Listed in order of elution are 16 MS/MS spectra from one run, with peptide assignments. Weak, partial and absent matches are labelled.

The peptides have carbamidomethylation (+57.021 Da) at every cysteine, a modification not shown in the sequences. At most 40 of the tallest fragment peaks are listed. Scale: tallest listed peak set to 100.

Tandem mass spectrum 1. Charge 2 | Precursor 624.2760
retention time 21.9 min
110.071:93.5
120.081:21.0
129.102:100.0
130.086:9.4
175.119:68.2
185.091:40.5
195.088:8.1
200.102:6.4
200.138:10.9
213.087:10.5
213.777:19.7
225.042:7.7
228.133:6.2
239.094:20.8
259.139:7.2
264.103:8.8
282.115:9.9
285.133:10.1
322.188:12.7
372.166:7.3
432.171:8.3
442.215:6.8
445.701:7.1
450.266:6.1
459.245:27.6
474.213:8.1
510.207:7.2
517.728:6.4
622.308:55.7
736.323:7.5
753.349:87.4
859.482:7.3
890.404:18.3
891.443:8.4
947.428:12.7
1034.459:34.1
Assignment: DPSGHMYHFR at M+1
Probability correct: 0.99
PTMs: none | Monoisotopic mass: 1245.5349 Da | Matched intensity: 69% | Bonds covered: 8 of 9
What each peak is:
110.071:93.5 [imm(H)]
120.081:21.0 [imm(F)]
129.102:100.0 [n/a]
130.086:9.4 [n/a]
175.119:68.2 [y1]
185.091:40.5 [a2]
195.088:8.1 [internal-GH]
200.102:6.4 [n/a]
200.138:10.9 [n/a]
213.087:10.5 [b2]
213.777:19.7 [n/a]
225.042:7.7 [n/a]
228.133:6.2 [n/a]
239.094:20.8 [n/a]
259.139:7.2 [n/a]
264.103:8.8 [n/a]
282.115:9.9 [n/a]
285.133:10.1 [internal-HF]
322.188:12.7 [y2]
372.166:7.3 [n/a]
432.171:8.3 [internal-HMY]
442.215:6.8 [y3-NH3]
445.701:7.1 [y6++]
450.266:6.1 [n/a]
459.245:27.6 [y3]
474.213:8.1 [y7++]
510.207:7.2 [n/a]
517.728:6.4 [y8++]
622.308:55.7 [y4]
736.323:7.5 [y5-NH3]
753.349:87.4 [y5]
859.482:7.3 [n/a]
890.404:18.3 [y6]
891.443:8.4 [n/a]
947.428:12.7 [y7]
1034.459:34.1 [y8]

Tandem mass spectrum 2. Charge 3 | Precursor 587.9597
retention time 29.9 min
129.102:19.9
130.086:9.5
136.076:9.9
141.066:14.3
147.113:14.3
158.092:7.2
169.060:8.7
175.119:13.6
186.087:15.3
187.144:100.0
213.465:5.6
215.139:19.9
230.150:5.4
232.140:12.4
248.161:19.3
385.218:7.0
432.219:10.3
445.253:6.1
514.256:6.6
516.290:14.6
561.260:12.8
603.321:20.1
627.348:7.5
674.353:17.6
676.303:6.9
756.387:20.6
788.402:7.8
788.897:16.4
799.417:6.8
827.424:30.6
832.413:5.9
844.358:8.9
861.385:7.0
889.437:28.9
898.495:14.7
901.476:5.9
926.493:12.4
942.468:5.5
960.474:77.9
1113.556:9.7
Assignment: ANAGYRP[Oxidation]DINASANVGR
Probability correct: 0.55
What each peak is:
129.102:19.9 [n/a]
130.086:9.5 [n/a]
136.076:9.9 [imm(Y)]
141.066:14.3 [n/a]
147.113:14.3 [n/a]
158.092:7.2 [a2]
169.060:8.7 [b2-NH3]
175.119:13.6 [y1]
186.087:15.3 [b2]
187.144:100.0 [n/a]
213.465:5.6 [n/a]
215.139:19.9 [n/a]
230.150:5.4 [n/a]
232.140:12.4 [y2]
248.161:19.3 [n/a]
385.218:7.0 [n/a]
432.219:10.3 [n/a]
445.253:6.1 [y4]
514.256:6.6 [n/a]
516.290:14.6 [y5]
561.260:12.8 [n/a]
603.321:20.1 [y6]
627.348:7.5 [n/a]
674.353:17.6 [y7]
676.303:6.9 [n/a]
756.387:20.6 [n/a]
788.402:7.8 [y8]
788.897:16.4 [y15++]
799.417:6.8 [n/a]
827.424:30.6 [n/a]
832.413:5.9 [n/a]
844.358:8.9 [b8-NH3]
861.385:7.0 [b8]
889.437:28.9 [n/a]
898.495:14.7 [n/a]
901.476:5.9 [n/a]
926.493:12.4 [n/a]
942.468:5.5 [n/a]
960.474:77.9 [n/a]
1113.556:9.7 [n/a]

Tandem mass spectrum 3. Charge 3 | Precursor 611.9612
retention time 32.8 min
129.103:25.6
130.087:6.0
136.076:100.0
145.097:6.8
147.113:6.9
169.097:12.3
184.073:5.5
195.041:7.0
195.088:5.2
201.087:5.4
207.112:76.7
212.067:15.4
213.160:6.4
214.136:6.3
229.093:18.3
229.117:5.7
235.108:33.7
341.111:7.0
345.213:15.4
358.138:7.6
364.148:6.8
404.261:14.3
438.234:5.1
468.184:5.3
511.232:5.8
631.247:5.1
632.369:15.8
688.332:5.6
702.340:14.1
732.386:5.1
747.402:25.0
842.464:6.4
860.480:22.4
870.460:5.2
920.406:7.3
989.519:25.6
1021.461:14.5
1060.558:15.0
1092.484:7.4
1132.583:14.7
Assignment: NNEVLATATTDEFGH[Oxidation]AK
Probability correct: 0.30
What each peak is:
129.103:25.6 [y1-H2O]
130.087:6.0 [y1-NH3]
136.076:100.0 [n/a]
145.097:6.8 [n/a]
147.113:6.9 [y1]
169.097:12.3 [n/a]
184.073:5.5 [n/a]
195.041:7.0 [n/a]
195.088:5.2 [n/a]
201.087:5.4 [n/a]
207.112:76.7 [n/a]
212.067:15.4 [b2-NH3]
213.160:6.4 [n/a]
214.136:6.3 [n/a]
229.093:18.3 [b2]
229.117:5.7 [n/a]
235.108:33.7 [n/a]
341.111:7.0 [b3-NH3]
345.213:15.4 [n/a]
358.138:7.6 [b3]
364.148:6.8 [n/a]
404.261:14.3 [n/a]
438.234:5.1 [n/a]
468.184:5.3 [n/a]
511.232:5.8 [y9++]
631.247:5.1 [n/a]
632.369:15.8 [n/a]
688.332:5.6 [n/a]
702.340:14.1 [n/a]
732.386:5.1 [n/a]
747.402:25.0 [n/a]
842.464:6.4 [n/a]
860.480:22.4 [n/a]
870.460:5.2 [n/a]
920.406:7.3 [y8]
989.519:25.6 [n/a]
1021.461:14.5 [y9]
1060.558:15.0 [n/a]
1092.484:7.4 [y10]
1132.583:14.7 [n/a]

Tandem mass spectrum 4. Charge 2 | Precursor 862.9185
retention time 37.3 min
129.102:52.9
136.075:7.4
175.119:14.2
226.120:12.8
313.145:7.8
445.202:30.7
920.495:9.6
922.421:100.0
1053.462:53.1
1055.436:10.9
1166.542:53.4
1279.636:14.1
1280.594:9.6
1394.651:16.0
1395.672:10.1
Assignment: NSKDIIMPQYACQR at M+1
Probability correct: 0.90
PTMs: only the fixed ones | Monoisotopic mass: 1722.8182 Da | Matched intensity: 77% | Bonds covered: 6 of 13
What each peak is:
129.102:52.9 [n/a]
136.075:7.4 [imm(Y)]
175.119:14.2 [y1]
226.120:12.8 [internal-PQ]
313.145:7.8 [b3-NH3]
445.202:30.7 [b4]
920.495:9.6 [n/a]
922.421:100.0 [y7]
1053.462:53.1 [y8]
1055.436:10.9 [n/a]
1166.542:53.4 [y9]
1279.636:14.1 [y10]
1280.594:9.6 [n/a]
1394.651:16.0 [y11]
1395.672:10.1 [n/a]

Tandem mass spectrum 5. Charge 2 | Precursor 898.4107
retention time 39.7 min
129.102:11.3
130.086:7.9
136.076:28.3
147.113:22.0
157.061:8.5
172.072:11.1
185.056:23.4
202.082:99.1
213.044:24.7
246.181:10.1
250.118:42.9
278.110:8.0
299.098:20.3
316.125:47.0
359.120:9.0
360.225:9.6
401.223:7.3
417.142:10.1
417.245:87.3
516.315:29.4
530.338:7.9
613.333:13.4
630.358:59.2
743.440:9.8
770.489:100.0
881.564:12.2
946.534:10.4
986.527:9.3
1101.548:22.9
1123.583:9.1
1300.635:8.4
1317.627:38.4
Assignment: SNNYSEDDQINVGNVK
Probability correct: 0.99
PTMs: none | Monoisotopic mass: 1794.8020 Da | Matched intensity: 70% | Bonds covered: 12 of 15 | Cleavage: one end was not made by the enzyme
What each peak is:
129.102:11.3 [y1-H2O]
130.086:7.9 [y1-NH3]
136.076:28.3 [imm(Y)]
147.113:22.0 [y1]
157.061:8.5 [n/a]
172.072:11.1 [internal-GN]
185.056:23.4 [b2-NH3]
202.082:99.1 [b2]
213.044:24.7 [n/a]
246.181:10.1 [y2]
250.118:42.9 [n/a]
278.110:8.0 [n/a]
299.098:20.3 [b3-NH3]
316.125:47.0 [b3]
359.120:9.0 [internal-DDQ]
360.225:9.6 [y3]
401.223:7.3 [n/a]
417.142:10.1 [n/a]
417.245:87.3 [y4]
516.315:29.4 [y5]
530.338:7.9 [n/a]
613.333:13.4 [y6-NH3]
630.358:59.2 [y6]
743.440:9.8 [y7]
770.489:100.0 [n/a]
881.564:12.2 [n/a]
946.534:10.4 [n/a]
986.527:9.3 [y9]
1101.548:22.9 [y10]
1123.583:9.1 [n/a]
1300.635:8.4 [n/a]
1317.627:38.4 [y12]

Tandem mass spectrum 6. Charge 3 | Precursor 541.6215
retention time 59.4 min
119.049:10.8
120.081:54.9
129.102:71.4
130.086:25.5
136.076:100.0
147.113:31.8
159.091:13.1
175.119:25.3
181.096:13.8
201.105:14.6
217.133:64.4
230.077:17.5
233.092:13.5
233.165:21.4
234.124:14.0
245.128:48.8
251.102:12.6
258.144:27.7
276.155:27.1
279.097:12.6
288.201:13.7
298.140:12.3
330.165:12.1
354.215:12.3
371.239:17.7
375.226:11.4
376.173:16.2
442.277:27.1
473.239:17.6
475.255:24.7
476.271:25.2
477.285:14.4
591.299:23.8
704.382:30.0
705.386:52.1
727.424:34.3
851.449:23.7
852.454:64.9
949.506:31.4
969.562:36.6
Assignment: YDNFIGGKWVAPVR at M+1
Probability correct: 0.90
PTMs: none | Monoisotopic mass: 1620.8413 Da | Matched intensity: 31% | Bonds covered: 6 of 13
What each peak is:
119.049:10.8 [n/a]
120.081:54.9 [imm(F)]
129.102:71.4 [n/a]
130.086:25.5 [n/a]
136.076:100.0 [imm(Y)]
147.113:31.8 [n/a]
159.091:13.1 [imm(W)]
175.119:25.3 [y1]
181.096:13.8 [n/a]
201.105:14.6 [n/a]
217.133:64.4 [n/a]
230.077:17.5 [n/a]
233.092:13.5 [n/a]
233.165:21.4 [n/a]
234.124:14.0 [n/a]
245.128:48.8 [n/a]
251.102:12.6 [a2]
258.144:27.7 [n/a]
276.155:27.1 [n/a]
279.097:12.6 [b2]
288.201:13.7 [n/a]
298.140:12.3 [n/a]
330.165:12.1 [n/a]
354.215:12.3 [y3-NH3]
371.239:17.7 [y3]
375.226:11.4 [n/a]
376.173:16.2 [n/a]
442.277:27.1 [y4]
473.239:17.6 [n/a]
475.255:24.7 [n/a]
476.271:25.2 [n/a]
477.285:14.4 [n/a]
591.299:23.8 [n/a]
704.382:30.0 [n/a]
705.386:52.1 [n/a]
727.424:34.3 [y6]
851.449:23.7 [n/a]
852.454:64.9 [n/a]
949.506:31.4 [n/a]
969.562:36.6 [y9]

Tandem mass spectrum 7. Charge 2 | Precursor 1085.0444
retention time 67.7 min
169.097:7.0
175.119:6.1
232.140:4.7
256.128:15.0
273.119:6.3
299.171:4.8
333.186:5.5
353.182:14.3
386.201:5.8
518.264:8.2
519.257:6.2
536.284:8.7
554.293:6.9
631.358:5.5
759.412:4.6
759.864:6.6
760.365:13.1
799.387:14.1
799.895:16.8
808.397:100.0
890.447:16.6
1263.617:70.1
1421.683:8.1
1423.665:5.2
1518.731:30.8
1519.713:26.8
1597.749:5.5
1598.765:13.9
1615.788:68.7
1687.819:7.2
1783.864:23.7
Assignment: unknown

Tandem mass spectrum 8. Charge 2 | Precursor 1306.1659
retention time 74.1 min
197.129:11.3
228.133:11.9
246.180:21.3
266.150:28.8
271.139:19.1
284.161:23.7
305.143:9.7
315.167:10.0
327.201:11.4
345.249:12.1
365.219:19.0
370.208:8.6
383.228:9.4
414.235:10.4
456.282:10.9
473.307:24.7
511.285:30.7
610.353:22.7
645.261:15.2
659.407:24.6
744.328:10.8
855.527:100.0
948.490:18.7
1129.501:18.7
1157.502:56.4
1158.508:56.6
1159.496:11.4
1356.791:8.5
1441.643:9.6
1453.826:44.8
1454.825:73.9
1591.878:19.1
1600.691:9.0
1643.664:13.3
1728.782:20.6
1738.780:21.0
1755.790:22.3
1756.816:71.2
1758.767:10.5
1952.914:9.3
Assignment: GVNVDCVFEHPGETTIPVSVQVVK at M+1
Probability correct: 0.90
PTMs: only the fixed ones | Monoisotopic mass: 2609.3159 Da | Matched intensity: 76% | Bonds covered: 10 of 23
What each peak is:
197.129:11.3 [internal-PV]
228.133:11.9 [internal-VQ]
246.180:21.3 [y2]
266.150:28.8 [internal-PVS-H2O]
271.139:19.1 [b3]
284.161:23.7 [internal-PVS]
305.143:9.7 [n/a]
315.167:10.0 [internal-SVQ]
327.201:11.4 [internal-VQV]
345.249:12.1 [y3]
365.219:19.0 [n/a]
370.208:8.6 [b4]
383.228:9.4 [internal-PVSV]
414.235:10.4 [internal-VSVQ]
456.282:10.9 [y4-NH3]
473.307:24.7 [y4]
511.285:30.7 [internal-PVSVQ]
610.353:22.7 [internal-PVSVQV]
645.261:15.2 [b6]
659.407:24.6 [y6]
744.328:10.8 [b7]
855.527:100.0 [y8]
948.490:18.7 [n/a]
1129.501:18.7 [a10]
1157.502:56.4 [b10]
1158.508:56.6 [b10 13C]
1159.496:11.4 [n/a]
1356.791:8.5 [n/a]
1441.643:9.6 [n/a]
1453.826:44.8 [y14]
1454.825:73.9 [y14 13C]
1591.878:19.1 [n/a]
1600.691:9.0 [n/a]
1643.664:13.3 [n/a]
1728.782:20.6 [n/a]
1738.780:21.0 [b16-NH3]
1755.790:22.3 [b16]
1756.816:71.2 [n/a]
1758.767:10.5 [n/a]
1952.914:9.3 [n/a]

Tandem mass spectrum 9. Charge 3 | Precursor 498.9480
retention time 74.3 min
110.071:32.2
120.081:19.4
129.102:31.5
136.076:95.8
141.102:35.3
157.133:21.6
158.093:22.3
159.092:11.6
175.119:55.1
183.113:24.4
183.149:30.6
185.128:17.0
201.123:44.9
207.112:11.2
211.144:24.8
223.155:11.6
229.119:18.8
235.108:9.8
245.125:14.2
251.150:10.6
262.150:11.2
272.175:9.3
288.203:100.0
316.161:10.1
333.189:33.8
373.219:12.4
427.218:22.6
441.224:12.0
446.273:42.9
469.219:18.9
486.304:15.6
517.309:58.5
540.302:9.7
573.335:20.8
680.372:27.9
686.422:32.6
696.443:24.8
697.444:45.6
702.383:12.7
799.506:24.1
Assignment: K[Methyl]FPVSELYALASR
Probability correct: 0.50
Next best: KFPVSE[Methyl]LYALASR 0.15
What each peak is (first sequence):
110.071:32.2 [n/a]
120.081:19.4 [imm(F)]
129.102:31.5 [n/a]
136.076:95.8 [imm(Y)]
141.102:35.3 [n/a]
157.133:21.6 [internal-AL-CO]
158.093:22.3 [y1-NH3]
159.092:11.6 [n/a]
175.119:55.1 [y1]
183.113:24.4 [n/a]
183.149:30.6 [n/a]
185.128:17.0 [internal-AL]
201.123:44.9 [n/a]
207.112:11.2 [internal-YA-CO]
211.144:24.8 [n/a]
223.155:11.6 [n/a]
229.119:18.8 [n/a]
235.108:9.8 [internal-YA]
245.125:14.2 [y2-NH3]
251.150:10.6 [n/a]
262.150:11.2 [y2]
272.175:9.3 [b2-H2O]
288.203:100.0 [n/a]
316.161:10.1 [y3-NH3]
333.189:33.8 [y3]
373.219:12.4 [n/a]
427.218:22.6 [n/a]
441.224:12.0 [n/a]
446.273:42.9 [y4]
469.219:18.9 [n/a]
486.304:15.6 [b4]
517.309:58.5 [y5]
540.302:9.7 [n/a]
573.335:20.8 [b5]
680.372:27.9 [y6]
686.422:32.6 [n/a]
696.443:24.8 [n/a]
697.444:45.6 [n/a]
702.383:12.7 [b6]
799.506:24.1 [n/a]

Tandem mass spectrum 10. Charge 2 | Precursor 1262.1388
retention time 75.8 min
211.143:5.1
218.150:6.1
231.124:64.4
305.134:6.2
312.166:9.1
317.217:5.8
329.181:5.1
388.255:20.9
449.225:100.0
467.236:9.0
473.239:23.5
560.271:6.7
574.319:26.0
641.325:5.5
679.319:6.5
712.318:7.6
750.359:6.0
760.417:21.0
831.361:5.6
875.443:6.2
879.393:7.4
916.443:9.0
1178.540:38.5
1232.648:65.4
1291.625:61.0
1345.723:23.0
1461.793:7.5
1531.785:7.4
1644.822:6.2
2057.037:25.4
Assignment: unidentified

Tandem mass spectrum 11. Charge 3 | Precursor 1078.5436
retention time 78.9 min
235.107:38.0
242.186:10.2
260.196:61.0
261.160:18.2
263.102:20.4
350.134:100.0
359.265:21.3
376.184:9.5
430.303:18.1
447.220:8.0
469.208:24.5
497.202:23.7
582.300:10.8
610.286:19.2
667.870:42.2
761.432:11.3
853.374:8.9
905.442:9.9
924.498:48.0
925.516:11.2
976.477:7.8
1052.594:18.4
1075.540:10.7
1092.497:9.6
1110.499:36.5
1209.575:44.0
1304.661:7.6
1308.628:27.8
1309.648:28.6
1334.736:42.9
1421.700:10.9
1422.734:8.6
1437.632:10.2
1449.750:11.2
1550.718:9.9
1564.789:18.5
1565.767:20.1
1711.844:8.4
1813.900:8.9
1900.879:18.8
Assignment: AYDFLQDKEVVLTFDDGPQKYSTE[Methyl]AVLK
Probability correct: 0.85
PTMs: methylation on E24 | Monoisotopic mass: 3232.6180 Da | Matched intensity: 79% | Bonds covered: 18 of 27
What each peak is:
235.107:38.0 [b2]
242.186:10.2 [y2-H2O]
260.196:61.0 [y2]
261.160:18.2 [internal-FL]
263.102:20.4 [internal-DF]
350.134:100.0 [b3]
359.265:21.3 [y3]
376.184:9.5 [internal-DFL]
430.303:18.1 [y4]
447.220:8.0 [n/a]
469.208:24.5 [a4]
497.202:23.7 [b4]
582.300:10.8 [n/a]
610.286:19.2 [b5]
667.870:42.2 [y12++]
761.432:11.3 [y7]
853.374:8.9 [b7]
905.442:9.9 [n/a]
924.498:48.0 [y8]
925.516:11.2 [n/a]
976.477:7.8 [n/a]
1052.594:18.4 [y9]
1075.540:10.7 [n/a]
1092.497:9.6 [b9-H2O]
1110.499:36.5 [b9]
1209.575:44.0 [b10]
1304.661:7.6 [n/a]
1308.628:27.8 [b11]
1309.648:28.6 [n/a]
1334.736:42.9 [y12]
1421.700:10.9 [n/a]
1422.734:8.6 [n/a]
1437.632:10.2 [n/a]
1449.750:11.2 [y13]
1550.718:9.9 [n/a]
1564.789:18.5 [y14]
1565.767:20.1 [n/a]
1711.844:8.4 [y15]
1813.900:8.9 [n/a]
1900.879:18.8 [n/a]

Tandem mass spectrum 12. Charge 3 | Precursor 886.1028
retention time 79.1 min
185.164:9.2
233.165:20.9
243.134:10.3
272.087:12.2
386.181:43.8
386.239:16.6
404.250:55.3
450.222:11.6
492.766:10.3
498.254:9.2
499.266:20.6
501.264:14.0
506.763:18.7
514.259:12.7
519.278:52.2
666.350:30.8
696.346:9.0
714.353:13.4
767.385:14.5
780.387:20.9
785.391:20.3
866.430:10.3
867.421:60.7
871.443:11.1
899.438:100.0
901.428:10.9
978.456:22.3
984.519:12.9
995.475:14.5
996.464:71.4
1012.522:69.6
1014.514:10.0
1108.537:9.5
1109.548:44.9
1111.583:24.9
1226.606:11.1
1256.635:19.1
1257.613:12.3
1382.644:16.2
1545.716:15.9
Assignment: TFHIGGTANLVDSSFIESNFN[Deamidated]GTVK
Probability correct: 0.99
PTMs: deamidation on N21 | Monoisotopic mass: 2655.2817 Da | Matched intensity: 83% | Bonds covered: 16 of 24
What each peak is:
185.164:9.2 [n/a]
233.165:20.9 [n/a]
243.134:10.3 [internal-IE]
272.087:12.2 [n/a]
386.181:43.8 [b3]
386.239:16.6 [y4-H2O]
404.250:55.3 [y4]
450.222:11.6 [b9++]
492.766:10.3 [n/a]
498.254:9.2 [b10-NH3++]
499.266:20.6 [b4]
501.264:14.0 [y5-H2O]
506.763:18.7 [b10++]
514.259:12.7 [n/a]
519.278:52.2 [y5]
666.350:30.8 [y6]
696.346:9.0 [b7-H2O]
714.353:13.4 [b7]
767.385:14.5 [b8-H2O]
780.387:20.9 [y7]
785.391:20.3 [b8]
866.430:10.3 [n/a]
867.421:60.7 [y8]
871.443:11.1 [a9]
899.438:100.0 [b9]
901.428:10.9 [n/a]
978.456:22.3 [y9-H2O]
984.519:12.9 [n/a]
995.475:14.5 [n/a]
996.464:71.4 [y9]
1012.522:69.6 [b10]
1014.514:10.0 [n/a]
1108.537:9.5 [n/a]
1109.548:44.9 [y10]
1111.583:24.9 [b11]
1226.606:11.1 [b12]
1256.635:19.1 [y11]
1257.613:12.3 [n/a]
1382.644:16.2 [n/a]
1545.716:15.9 [y14]

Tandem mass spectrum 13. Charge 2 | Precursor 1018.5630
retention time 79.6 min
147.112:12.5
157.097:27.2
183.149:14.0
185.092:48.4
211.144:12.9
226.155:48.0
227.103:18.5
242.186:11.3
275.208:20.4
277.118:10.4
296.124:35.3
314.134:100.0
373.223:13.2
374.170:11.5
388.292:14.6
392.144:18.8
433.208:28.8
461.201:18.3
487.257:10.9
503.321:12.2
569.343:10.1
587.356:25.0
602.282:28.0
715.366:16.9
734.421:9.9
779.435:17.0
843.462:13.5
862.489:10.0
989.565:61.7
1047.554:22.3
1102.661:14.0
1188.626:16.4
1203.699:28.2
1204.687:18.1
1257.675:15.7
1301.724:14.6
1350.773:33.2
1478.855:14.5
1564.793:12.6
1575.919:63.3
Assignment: unidentified

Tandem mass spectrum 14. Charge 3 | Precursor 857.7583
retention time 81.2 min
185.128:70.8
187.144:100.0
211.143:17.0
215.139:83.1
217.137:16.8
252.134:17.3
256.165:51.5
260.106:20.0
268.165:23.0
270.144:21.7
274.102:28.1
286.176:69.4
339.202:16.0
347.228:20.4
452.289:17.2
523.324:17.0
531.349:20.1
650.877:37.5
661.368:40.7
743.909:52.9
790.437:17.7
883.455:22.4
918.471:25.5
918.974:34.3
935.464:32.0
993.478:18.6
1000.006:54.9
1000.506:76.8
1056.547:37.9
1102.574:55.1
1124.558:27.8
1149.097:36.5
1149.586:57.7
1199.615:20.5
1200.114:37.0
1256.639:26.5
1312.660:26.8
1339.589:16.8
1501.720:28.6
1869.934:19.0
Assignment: IASGEMLPTAVFTEPNTGSDLASLK, carrying a sodium ion in place of a proton (+21.982 Da) at an undetermined site
Probability correct: 0.40
What each peak is:
185.128:70.8 [b2]
187.144:100.0 [n/a]
211.143:17.0 [n/a]
215.139:83.1 [n/a]
217.137:16.8 [n/a]
252.134:17.3 [internal-PTA-H2O]
256.165:51.5 [n/a]
260.106:20.0 [n/a]
268.165:23.0 [n/a]
270.144:21.7 [internal-PTA]
274.102:28.1 [internal-SGE]
286.176:69.4 [n/a]
339.202:16.0 [n/a]
347.228:20.4 [y3]
452.289:17.2 [n/a]
523.324:17.0 [n/a]
531.349:20.1 [y5]
650.877:37.5 [n/a]
661.368:40.7 [n/a]
743.909:52.9 [n/a]
790.437:17.7 [y8]
883.455:22.4 [n/a]
918.471:25.5 [n/a]
918.974:34.3 [n/a]
935.464:32.0 [y18++]
993.478:18.6 [n/a]
1000.006:54.9 [n/a]
1000.506:76.8 [n/a]
1056.547:37.9 [n/a]
1102.574:55.1 [y11]
1124.558:27.8 [n/a]
1149.097:36.5 [n/a]
1149.586:57.7 [n/a]
1199.615:20.5 [b12-H2O]
1200.114:37.0 [n/a]
1256.639:26.5 [n/a]
1312.660:26.8 [n/a]
1339.589:16.8 [n/a]
1501.720:28.6 [y14]
1869.934:19.0 [y18]

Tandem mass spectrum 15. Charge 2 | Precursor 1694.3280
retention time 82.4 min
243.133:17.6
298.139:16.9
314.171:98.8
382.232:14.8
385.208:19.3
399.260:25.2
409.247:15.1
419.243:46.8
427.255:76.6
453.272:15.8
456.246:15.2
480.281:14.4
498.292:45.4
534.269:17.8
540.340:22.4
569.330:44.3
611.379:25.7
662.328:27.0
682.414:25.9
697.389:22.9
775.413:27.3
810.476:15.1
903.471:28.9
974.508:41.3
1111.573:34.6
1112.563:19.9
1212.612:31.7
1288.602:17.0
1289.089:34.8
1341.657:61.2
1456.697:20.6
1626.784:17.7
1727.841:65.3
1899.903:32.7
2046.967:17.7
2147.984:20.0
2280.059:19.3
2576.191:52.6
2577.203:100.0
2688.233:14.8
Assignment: LGELIAVQPDAMTFGDTGLDETHAQIQDLMR at M+2
Probability correct: 0.75
Next best: LGELIAAQPEAM[Oxidation]TFGDTGLDETHAQIQDLMR 0.25
What each peak is (first sequence):
243.133:17.6 [n/a]
298.139:16.9 [n/a]
314.171:98.8 [n/a]
382.232:14.8 [n/a]
385.208:19.3 [n/a]
399.260:25.2 [n/a]
409.247:15.1 [n/a]
419.243:46.8 [y3]
427.255:76.6 [internal-ELIA]
453.272:15.8 [n/a]
456.246:15.2 [n/a]
480.281:14.4 [n/a]
498.292:45.4 [n/a]
534.269:17.8 [y4]
540.340:22.4 [n/a]
569.330:44.3 [n/a]
611.379:25.7 [n/a]
662.328:27.0 [y5]
682.414:25.9 [n/a]
697.389:22.9 [n/a]
775.413:27.3 [y6]
810.476:15.1 [n/a]
903.471:28.9 [y7]
974.508:41.3 [y8]
1111.573:34.6 [y9]
1112.563:19.9 [n/a]
1212.612:31.7 [y10]
1288.602:17.0 [n/a]
1289.089:34.8 [n/a]
1341.657:61.2 [y11]
1456.697:20.6 [y12]
1626.784:17.7 [y14]
1727.841:65.3 [y15]
1899.903:32.7 [y17]
2046.967:17.7 [y18]
2147.984:20.0 [y19]
2280.059:19.3 [n/a]
2576.191:52.6 [n/a]
2577.203:100.0 [n/a]
2688.233:14.8 [n/a]

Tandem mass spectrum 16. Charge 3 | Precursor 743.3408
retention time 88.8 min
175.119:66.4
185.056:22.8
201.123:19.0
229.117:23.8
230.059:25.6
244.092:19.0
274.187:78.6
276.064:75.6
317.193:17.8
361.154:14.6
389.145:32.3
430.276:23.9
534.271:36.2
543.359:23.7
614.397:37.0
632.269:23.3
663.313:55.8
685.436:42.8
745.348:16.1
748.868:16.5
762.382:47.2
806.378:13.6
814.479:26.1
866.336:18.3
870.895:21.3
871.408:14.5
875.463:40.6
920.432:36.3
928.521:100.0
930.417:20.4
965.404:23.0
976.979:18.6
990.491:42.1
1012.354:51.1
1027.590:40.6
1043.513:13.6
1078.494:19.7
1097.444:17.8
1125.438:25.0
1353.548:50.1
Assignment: CDIVEDEELLDLVEMEVR and a sodium ion in place of a proton (+21.982 Da), position not fixed by the fragments
Probability correct: 0.90
What each peak is:
175.119:66.4 [y1]
185.056:22.8 [n/a]
201.123:19.0 [internal-DI-CO]
229.117:23.8 [internal-DI]
230.059:25.6 [n/a]
244.092:19.0 [n/a]
274.187:78.6 [y2]
276.064:75.6 [b2]
317.193:17.8 [n/a]
361.154:14.6 [a3]
389.145:32.3 [b3]
430.276:23.9 [n/a]
534.271:36.2 [y4]
543.359:23.7 [n/a]
614.397:37.0 [n/a]
632.269:23.3 [n/a]
663.313:55.8 [y5]
685.436:42.8 [n/a]
745.348:16.1 [y6-NH3]
748.868:16.5 [y12++]
762.382:47.2 [y6]
806.378:13.6 [y13++]
814.479:26.1 [n/a]
866.336:18.3 [n/a]
870.895:21.3 [y14++]
871.408:14.5 [n/a]
875.463:40.6 [y7]
920.432:36.3 [y15++]
928.521:100.0 [n/a]
930.417:20.4 [n/a]
965.404:23.0 [n/a]
976.979:18.6 [y16++]
990.491:42.1 [y8]
1012.354:51.1 [b8]
1027.590:40.6 [n/a]
1043.513:13.6 [n/a]
1078.494:19.7 [n/a]
1097.444:17.8 [a9]
1125.438:25.0 [b9]
1353.548:50.1 [b11]

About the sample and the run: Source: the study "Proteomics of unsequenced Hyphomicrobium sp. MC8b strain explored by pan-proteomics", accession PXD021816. organism=Hyphomicrobium sp. MC8b. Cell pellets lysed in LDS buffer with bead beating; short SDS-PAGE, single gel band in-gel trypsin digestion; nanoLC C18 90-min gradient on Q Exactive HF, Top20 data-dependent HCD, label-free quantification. Conditions of this sample: strain: MC8b; material: cells; medium: mineral minimal medium; time: exponential phase; genome: PRJEB40967. Protein digestion was performed with trypsin. Instrument of acquisition: Q Exactive HF.